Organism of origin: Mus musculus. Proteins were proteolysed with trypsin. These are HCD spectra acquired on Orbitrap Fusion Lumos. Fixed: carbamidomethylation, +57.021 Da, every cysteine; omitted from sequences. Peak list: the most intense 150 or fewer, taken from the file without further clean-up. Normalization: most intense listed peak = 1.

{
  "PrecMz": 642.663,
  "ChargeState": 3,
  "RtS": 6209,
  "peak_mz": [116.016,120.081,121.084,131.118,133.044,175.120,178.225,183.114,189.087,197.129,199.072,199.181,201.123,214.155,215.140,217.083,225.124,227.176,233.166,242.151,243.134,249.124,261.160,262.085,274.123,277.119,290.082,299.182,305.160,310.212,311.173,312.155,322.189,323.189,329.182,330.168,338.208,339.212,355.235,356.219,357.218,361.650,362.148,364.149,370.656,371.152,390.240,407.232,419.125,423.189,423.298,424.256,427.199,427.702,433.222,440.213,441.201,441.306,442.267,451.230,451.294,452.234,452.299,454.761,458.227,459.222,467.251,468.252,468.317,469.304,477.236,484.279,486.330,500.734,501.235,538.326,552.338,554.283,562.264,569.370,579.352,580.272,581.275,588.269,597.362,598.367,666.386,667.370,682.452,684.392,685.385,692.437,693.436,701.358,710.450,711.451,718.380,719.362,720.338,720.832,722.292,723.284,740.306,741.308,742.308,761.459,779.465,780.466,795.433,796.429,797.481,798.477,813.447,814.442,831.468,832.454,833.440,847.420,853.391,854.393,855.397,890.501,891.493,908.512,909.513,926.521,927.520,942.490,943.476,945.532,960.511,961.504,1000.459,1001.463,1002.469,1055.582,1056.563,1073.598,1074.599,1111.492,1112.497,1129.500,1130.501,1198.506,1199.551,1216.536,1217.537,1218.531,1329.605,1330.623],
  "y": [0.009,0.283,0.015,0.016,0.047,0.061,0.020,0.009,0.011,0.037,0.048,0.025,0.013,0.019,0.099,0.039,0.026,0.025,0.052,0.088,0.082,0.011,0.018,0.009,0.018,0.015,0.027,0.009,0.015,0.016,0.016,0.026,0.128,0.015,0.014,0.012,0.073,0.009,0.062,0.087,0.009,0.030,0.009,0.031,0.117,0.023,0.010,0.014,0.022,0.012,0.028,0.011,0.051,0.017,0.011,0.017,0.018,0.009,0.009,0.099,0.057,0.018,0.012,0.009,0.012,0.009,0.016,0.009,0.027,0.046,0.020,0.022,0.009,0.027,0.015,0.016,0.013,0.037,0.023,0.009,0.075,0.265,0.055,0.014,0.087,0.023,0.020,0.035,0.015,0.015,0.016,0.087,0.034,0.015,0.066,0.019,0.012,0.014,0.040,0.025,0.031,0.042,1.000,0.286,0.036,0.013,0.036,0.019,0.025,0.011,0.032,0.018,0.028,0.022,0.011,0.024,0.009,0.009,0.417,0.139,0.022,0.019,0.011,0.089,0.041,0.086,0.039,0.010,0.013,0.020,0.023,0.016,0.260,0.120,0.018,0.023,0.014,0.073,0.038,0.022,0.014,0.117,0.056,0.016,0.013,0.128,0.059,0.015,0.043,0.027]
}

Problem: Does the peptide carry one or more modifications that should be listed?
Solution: No, there is none to report.

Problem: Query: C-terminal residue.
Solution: Arginine, symbol R.

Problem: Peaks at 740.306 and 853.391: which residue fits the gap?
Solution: The gap is 113.085, which matches leucine or isoleucine (L/I), residue mass 113.084.

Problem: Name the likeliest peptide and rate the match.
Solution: ELLLQLSEFLCEEFR
Confidence: very strong
Runners-up: none close

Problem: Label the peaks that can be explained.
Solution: 175.120 y1; 322.189 y2; 451.230 y3; 580.272 y4; 740.306 y5; 370.656 y5++; 853.391 y6; 427.199 y6++; 1000.459 y7; 500.734 y7++; 1129.500 y8; 1216.536 y9; 243.134 b2; 356.219 b3; 469.304 b4; 597.362 b5; 710.450 b6; 797.481 b7; 926.521 b8; 1073.598 b9; 305.160 y2-NH3; 433.222 y3-H2O; 562.264 y4-H2O; 722.292 y5-H2O; 723.284 y5-NH3; 361.650 y5-H2O++; 1111.492 y8-H2O; 720.338 y11-H2O++; 225.124 b2-H2O; 338.208 b3-H2O; 451.294 b4-H2O; 579.352 b5-H2O; 692.437 b6-H2O; 779.465 b7-H2O; 908.512 b8-H2O; 1055.582 b9-H2O; 1056.563 b9-NH3; 215.140 a2; 441.306 a4; 569.370 a5; 682.452 a6; 183.114 int(LS-H2O); 189.087 int(SE-CO); 199.072 int(SE-H2O); 199.181 int(LL-CO); 201.123 int(LS); 214.155 int(LQ-CO); 217.083 int(SE); 227.176 int(LL); 233.166 int(FL-CO); 242.151 int(LQ); 249.124 int(EF-CO); 261.160 int(FL); 262.085 int(CE-CO); 274.123 int(LC); 277.119 int(EF); 290.082 int(CE); 311.173 int(QLS-H2O); 312.155 int(LSE-H2O); 329.182 int(QLS); 330.168 int(LSE); 355.235 int(LLQ); 364.149 int(SEF); 419.125 int(CEE); 442.267 int(LQLS); 458.227 int(QLSE); 468.317 int(LLLQ); 477.236 int(LSEF); 120.081 F immonium; 133.044 C(cam) immonium; 121.084 F immonium M+1; 323.189 y2 M+1; 339.212 b3-H2O M+1; 362.148 y5-H2O++ M+1; 427.702 y6++ M+1; 452.234 y3 M+1; 452.299 b4-H2O M+1; 501.235 y7++ M+1; 581.275 y4 M+1; 598.367 b5 M+1; 693.436 b6-H2O M+1; 711.451 b6 M+1; 741.308 y5 M+1; 742.308 y5 M+2; 780.466 b7-H2O M+1; 798.477 b7 M+1; 854.393 y6 M+1; 855.397 y6 M+2; 909.513 b8-H2O M+1; 927.520 b8 M+1; 1001.463 y7 M+1; 1002.469 y7 M+2; 1074.599 b9 M+1; 1112.497 y8-H2O M+1; 1130.501 y8 M+1; 1217.537 y9 M+1; 1218.531 y9 M+2

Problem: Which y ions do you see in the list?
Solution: y1, y2, y3, y4, y5, y6, y7, y8 and y9.